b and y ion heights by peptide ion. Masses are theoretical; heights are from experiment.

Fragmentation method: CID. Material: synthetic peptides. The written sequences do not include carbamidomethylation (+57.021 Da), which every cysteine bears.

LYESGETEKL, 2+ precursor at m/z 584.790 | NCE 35
260.197[11] <y_2>;
277.155[31] <b_2>;
382.195[13] <y_7++>;
389.239[11] <y_3>;
406.197[13] <b_3>;
490.287[7] <y_4>;
493.229[6] <b_4>;
519.243[46] <b_9++>;
528.248[43] <y_9++>;
550.251[9] <b_5>;
676.351[17] <y_6>;
679.293[9] <b_6>;
763.383[31] <y_7>;
780.341[6] <b_7>;
892.426[100] <y_8>;
909.384[17] <b_8>;
1037.479[9] <b_9>;
1055.489[7] <y_9>

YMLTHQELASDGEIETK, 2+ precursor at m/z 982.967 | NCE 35
295.111[4] <b_2>;
377.203[11] <y_3>;
408.195[4] <b_3>;
490.287[27] <y_4>;
508.747[1] <b_8++>;
509.243[4] <b_4>;
619.330[6] <y_5>;
645.295[3] <b_11++>;
646.302[20] <b_5>;
660.320[2] <y_12++>;
673.806[3] <b_12++>;
676.351[100] <y_6>;
728.849[40] <y_13++>;
738.327[6] <b_13++>;
774.360[39] <b_6>;
779.373[53] <y_14++>;
791.378[25] <y_7>;
794.869[3] <b_14++>;
835.915[59] <y_15++>;
859.391[5] <b_15++>;
878.410[84] <y_8>;
901.435[13] <y_16++>;
903.403[49] <b_7>;
909.914[4] <b_16++>;
949.447[84] <y_9>;
1016.487[53] <b_8>;
1062.531[68] <y_10>;
1087.524[70] <b_9>;
1174.556[24] <b_10>;
1191.574[78] <y_11>;
1289.583[90] <b_11>;
1319.633[66] <y_12>;
1346.604[6] <b_12>;
1456.691[51] <y_13>;
1475.647[38] <b_13>;
1557.739[19] <y_14>;
1588.731[35] <b_14>;
1670.823[6] <y_15>;
1717.774[41] <b_15>;
1801.864[2] <y_16>;
1818.821[4] <b_16>

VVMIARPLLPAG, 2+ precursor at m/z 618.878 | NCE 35
199.144[3] <b_2>;
244.129[44] <y_3>;
330.185[5] <b_3>;
357.213[5] <y_4>;
443.269[6] <b_4>;
497.318[3] <b_9++>;
514.306[7] <b_5>;
519.810[16] <y_10++>;
545.844[12] <b_10++>;
567.350[20] <y_6>;
569.344[2] <y_11++>;
581.362[26] <b_11++>;
670.407[18] <b_6>;
723.451[12] <y_7>;
794.488[19] <y_8>;
880.544[7] <b_8>;
907.572[8] <y_9>;
993.628[100] <b_9>;
1038.613[11] <y_10>